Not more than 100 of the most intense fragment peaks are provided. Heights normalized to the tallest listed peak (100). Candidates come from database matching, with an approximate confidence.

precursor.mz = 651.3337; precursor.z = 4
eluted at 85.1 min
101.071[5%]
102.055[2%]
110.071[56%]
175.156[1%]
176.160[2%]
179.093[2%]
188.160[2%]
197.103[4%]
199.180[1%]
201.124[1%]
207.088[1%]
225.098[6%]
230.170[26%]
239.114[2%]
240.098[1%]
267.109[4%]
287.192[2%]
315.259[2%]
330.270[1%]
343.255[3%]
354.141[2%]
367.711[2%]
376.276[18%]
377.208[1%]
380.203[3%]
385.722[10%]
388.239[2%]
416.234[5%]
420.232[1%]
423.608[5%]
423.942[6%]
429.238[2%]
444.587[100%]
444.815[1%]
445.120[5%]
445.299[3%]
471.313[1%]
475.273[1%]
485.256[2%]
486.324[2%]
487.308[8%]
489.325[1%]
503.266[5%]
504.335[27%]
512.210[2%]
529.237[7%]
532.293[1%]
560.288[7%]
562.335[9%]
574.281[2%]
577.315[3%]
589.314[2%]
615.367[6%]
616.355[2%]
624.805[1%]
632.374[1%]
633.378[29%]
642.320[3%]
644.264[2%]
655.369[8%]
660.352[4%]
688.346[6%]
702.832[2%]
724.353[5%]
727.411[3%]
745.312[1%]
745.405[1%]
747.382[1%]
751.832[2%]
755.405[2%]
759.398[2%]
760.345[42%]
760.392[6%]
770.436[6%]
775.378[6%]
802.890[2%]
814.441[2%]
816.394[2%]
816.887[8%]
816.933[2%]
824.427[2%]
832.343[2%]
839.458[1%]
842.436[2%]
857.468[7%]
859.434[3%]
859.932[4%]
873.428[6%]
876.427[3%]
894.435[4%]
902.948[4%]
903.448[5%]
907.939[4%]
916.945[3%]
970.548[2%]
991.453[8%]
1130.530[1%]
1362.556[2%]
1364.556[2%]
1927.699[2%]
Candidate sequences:
* (+229.16)-GESGQSTN(+0.98)REQDLLSHEQK(+229.16) (confident)
Molecular formula: C101[13C]8H178N30[15N]2O41; Calculated mass: 2601.3036 Da; Precursor error: +0.8 ppm; Cleavages seen: 17 of 18; Source protein: Semenogelin-1 (SEMG1, P04279); Position in protein: 405-423; Protein's organism: Homo sapiens; Neutral mass: 2601.306 Da
Matched peaks: 376.28 -> y1 | 504.34 -> y2 | 633.38 -> y3 | 770.44 -> y4 | 385.72 -> y4²⁺ | 857.47 -> y5 | 429.24 -> y5²⁺ | 970.55 -> y6 | 287.19 -> b1 | 416.23 -> b2 | 503.27 -> b3 | 560.29 -> b4 | 688.35 -> b5 | 775.38 -> b6 | 876.43 -> b7 | 991.45 -> b8 | 574.28 -> b9²⁺ | 702.83 -> b11²⁺ | 760.35 -> b12²⁺ | 816.89 -> b13²⁺ | 873.43 -> b14²⁺ | 916.95 -> b15²⁺ | 486.32 -> y2-H2O | 487.31 -> y2-NH3 | 615.37 -> y3-H2O | 616.36 -> y3-NH3 | 377.21 -> y4-NH3²⁺ | 839.46 -> y5-H2O | 420.23 -> y5-H2O²⁺ | 485.26 -> b3-H2O | 1130.53 -> b9-NH3 | 751.83 -> b12-NH3²⁺ | 907.94 -> b15-H2O²⁺ | 388.24 -> a2 | 475.27 -> a3 | 532.29 -> a4 | 660.35 -> a5 | 747.38 -> a6 | 197.10 -> int(SH-CO) | 201.12 -> int(LS) | 207.09 -> int(SH-H2O) | 225.10 -> int(SH) | 239.11 -> int(HE-CO) | 267.11 -> int(HE) | 354.14 -> int(SHE) | 529.24 -> int(N(+0.98)REQ) | 101.07 -> imm. Q | 102.06 -> imm. E | 110.07 -> imm. H | 230.17 -> intact tag

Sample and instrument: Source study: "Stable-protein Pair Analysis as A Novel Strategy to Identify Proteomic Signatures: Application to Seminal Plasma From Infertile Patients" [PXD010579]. The analysed material came from Homo sapiens. Proteins were subjected to digestion with trypsin. These are HCD spectra acquired on LTQ Orbitrap Velos.